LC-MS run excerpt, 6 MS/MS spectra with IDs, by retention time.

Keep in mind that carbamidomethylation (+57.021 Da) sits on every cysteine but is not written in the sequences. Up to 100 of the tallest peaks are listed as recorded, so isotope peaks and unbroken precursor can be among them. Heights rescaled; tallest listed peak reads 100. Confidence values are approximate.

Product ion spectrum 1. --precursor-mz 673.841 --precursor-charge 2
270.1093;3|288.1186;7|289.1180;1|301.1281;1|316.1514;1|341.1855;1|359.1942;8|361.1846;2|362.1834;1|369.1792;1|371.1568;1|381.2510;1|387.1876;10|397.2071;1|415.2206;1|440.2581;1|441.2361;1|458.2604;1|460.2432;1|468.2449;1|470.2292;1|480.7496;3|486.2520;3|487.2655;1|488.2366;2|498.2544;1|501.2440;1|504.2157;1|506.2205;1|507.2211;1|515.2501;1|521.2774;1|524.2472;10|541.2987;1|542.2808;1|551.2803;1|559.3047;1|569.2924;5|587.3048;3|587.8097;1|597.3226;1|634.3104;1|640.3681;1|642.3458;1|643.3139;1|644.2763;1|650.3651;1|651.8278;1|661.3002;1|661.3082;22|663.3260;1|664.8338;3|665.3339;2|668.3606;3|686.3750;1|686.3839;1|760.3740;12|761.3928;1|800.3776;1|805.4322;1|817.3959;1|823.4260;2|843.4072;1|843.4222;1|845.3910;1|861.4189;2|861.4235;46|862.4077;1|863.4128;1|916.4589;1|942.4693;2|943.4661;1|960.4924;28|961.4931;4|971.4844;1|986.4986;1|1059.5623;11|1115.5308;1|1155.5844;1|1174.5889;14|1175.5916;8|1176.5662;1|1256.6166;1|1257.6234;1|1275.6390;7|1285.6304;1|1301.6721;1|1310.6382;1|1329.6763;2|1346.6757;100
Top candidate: ATDVVTVHYEGR (0.99)
Modifications: none
Theoretical neutral mass: 1345.6626 Da
Matched intensity: 90%
Ion assignments: 1346.68 = parent | 861.42 = y7 | 960.49 = y8 | 661.31 = y5 | 1174.59 = y10 | 760.37 = y6 | 1059.56 = y9 | 387.19 = b4 | 524.25 = y4 | 1175.59 = y10 13C | 359.19 = a4 | 1275.64 = y11 | 288.12 = b3 | 569.29 = b6-H2O | 961.49 = y8 13C | 480.75 = y8 2+ | 587.30 = b6 | 270.11 = b3-H2O | 668.36 = b7-H2O | 664.83 = parent-H2O 2+ | 486.25 = b5 | 665.33 = parent-H2O 2+ 13C | 823.43 = b8 | 361.18 = y3 | 1115.53 = b10 | 415.22 = int. TDVV | 458.26 = a5 | 316.15 = int. TDV | 986.50 = b9 | 468.24 = b5-H2O | 843.41 = y7-H2O | 644.28 = y5-NH3 | 369.18 = b4-H2O | 686.38 = b7 | 521.28 = y9-H2O 2+ | 301.13 = int. HY | 501.24 = int. TVHY | 805.43 = b8-H2O

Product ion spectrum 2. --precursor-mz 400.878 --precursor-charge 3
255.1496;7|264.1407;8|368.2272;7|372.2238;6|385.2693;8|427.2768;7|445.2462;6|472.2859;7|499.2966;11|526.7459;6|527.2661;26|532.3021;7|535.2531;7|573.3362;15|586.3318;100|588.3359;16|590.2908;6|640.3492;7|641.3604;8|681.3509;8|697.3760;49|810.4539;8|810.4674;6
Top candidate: TAMSLGLSHQR (0.90)
Modifications: none
Theoretical neutral mass: 1199.6081 Da
Matched intensity: 27%
Ion assignments: 697.38 = y6 | 527.27 = y4 | 810.45 = y7 | 640.35 = y5

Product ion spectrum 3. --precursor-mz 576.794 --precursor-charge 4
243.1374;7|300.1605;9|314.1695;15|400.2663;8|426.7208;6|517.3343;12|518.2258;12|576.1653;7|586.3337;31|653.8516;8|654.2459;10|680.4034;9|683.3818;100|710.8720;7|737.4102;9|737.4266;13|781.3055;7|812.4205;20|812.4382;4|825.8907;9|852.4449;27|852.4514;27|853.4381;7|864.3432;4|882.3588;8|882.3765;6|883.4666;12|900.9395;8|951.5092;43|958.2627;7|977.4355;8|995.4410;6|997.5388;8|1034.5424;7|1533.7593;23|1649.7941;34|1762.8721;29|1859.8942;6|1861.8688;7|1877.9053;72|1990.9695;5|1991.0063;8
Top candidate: LEALDLDDGGHATLAEPGEKPR (0.90)
Modifications: none
Theoretical neutral mass: 2303.1394 Da
Matched intensity: 51%
Ion assignments: 683.38 = y6 | 1877.91 = y18 | 1649.79 = y16 | 586.33 = y5 | 1762.87 = y17 | 812.42 = y7 | 314.17 = b3 | 883.47 = y8 | 400.27 = y3 | 243.14 = b2 | 1859.89 = y18-H2O | 1990.97 = y19

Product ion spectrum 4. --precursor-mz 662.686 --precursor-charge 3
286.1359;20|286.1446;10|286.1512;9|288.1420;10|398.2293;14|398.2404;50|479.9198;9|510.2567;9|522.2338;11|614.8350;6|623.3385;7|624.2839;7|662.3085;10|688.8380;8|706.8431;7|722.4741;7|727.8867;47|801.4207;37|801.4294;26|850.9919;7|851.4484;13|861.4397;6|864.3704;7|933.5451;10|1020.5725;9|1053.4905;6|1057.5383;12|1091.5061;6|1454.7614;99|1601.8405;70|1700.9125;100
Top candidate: DGIVFPEAHSPDPLLPPGK (0.90)
Modifications: none
Theoretical neutral mass: 1985.0258 Da
Matched intensity: 73%
Ion assignments: 1700.91 = y16 | 1454.76 = y14 | 1601.84 = y15 | 398.24 = y4 | 727.89 = y14 2+ | 801.42 = y15 2+ | 286.14 = b3 | 522.23 = int. PEAHS | 933.55 = y9 | 1020.57 = y10 | 624.28 = b12-H2O 2+ | 614.84 = y12 2+ | 1053.49 = b10

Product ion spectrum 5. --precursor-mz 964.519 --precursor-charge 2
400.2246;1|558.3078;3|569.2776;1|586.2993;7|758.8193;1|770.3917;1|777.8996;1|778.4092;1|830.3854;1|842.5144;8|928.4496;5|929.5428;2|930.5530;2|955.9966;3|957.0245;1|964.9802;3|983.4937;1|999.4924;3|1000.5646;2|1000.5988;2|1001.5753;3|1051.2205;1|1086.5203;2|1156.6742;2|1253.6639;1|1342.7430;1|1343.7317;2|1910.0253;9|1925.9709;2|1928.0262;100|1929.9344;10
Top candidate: LGTQWGEGVASPVTSVALR (0.90)
Modifications: none
Theoretical neutral mass: 1927.0163 Da
Matched intensity: 78%
Ion assignments: 1928.03 = parent | 842.51 = y8 | 586.30 = b5 | 928.45 = b9 | 558.31 = a5 | 999.49 = b10 | 956.00 = parent-NH3 2+ | 1086.52 = b11 | 930.55 = y9 13C | 929.54 = y9 | 1156.67 = y12 | 1000.56 = y10 | 569.28 = b5-NH3 | 400.22 = b4 | 1342.74 = y14

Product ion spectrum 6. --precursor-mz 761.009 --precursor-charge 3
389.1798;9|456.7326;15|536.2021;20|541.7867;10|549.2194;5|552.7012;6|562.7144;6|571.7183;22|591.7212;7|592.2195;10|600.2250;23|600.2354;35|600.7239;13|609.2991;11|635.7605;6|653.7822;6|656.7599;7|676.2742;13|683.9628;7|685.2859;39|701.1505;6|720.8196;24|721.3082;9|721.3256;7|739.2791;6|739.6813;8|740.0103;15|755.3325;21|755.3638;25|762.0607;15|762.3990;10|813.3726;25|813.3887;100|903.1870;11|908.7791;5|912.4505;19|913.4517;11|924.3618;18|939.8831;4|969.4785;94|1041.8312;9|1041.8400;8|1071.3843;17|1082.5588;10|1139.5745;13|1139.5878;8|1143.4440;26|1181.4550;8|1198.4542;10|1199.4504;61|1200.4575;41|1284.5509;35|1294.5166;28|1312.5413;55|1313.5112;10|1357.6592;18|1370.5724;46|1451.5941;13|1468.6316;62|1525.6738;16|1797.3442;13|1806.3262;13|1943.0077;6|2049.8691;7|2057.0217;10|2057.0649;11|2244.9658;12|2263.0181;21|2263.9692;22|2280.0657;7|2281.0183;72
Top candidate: DNGHQGEWM[+15.9949]AGLGVGFNFGGSK (0.90)
Modifications: oxidation on M9
Theoretical neutral mass: 2280.0018 Da
Matched intensity: 65%
Ion assignments: 813.39 = y8 | 969.48 = y10 | 2281.02 = parent | 1468.63 = b14 | 1199.45 = b11 | 1312.54 = b12 | 1200.46 = b11 13C | 685.29 = b13 2+ | 1284.55 = a12 | 600.24 = b11 2+ | 1294.52 = b12-H2O | 571.72 = b10 2+ | 755.33 = parent-NH3 3+ | 536.20 = b9 2+ | 912.45 = y9 | 924.36 = b8 | 1357.66 = y14 | 1071.38 = b9 | 456.73 = y9 2+ | 740.01 = parent-CH4SO 3+ 13C | 1451.59 = b14-NH3 | 676.27 = b13-H2O 2+ | 913.45 = y9 13C | 609.30 = y6 | 541.79 = y11 2+ | 592.22 = b6-NH3 | 1082.56 = y11 | 739.68 = parent-CH4SO 3+ | 1181.46 = b11-H2O | 1139.59 = y12 | 591.72 = b11-NH3 2+ | 562.71 = b10-H2O 2+

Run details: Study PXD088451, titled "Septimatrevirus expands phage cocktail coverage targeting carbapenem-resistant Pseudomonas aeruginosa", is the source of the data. Proteins extracted in SDT buffer at 95°C, FASP digestion with trypsin, peptides extracted with formic acid/acetonitrile into PEG-preloaded vials; nanoLC (RSLC, 2-column, 108 min) DDA on timsTOF HT. The protease here was trypsin. Which instrument? timsTOF HT.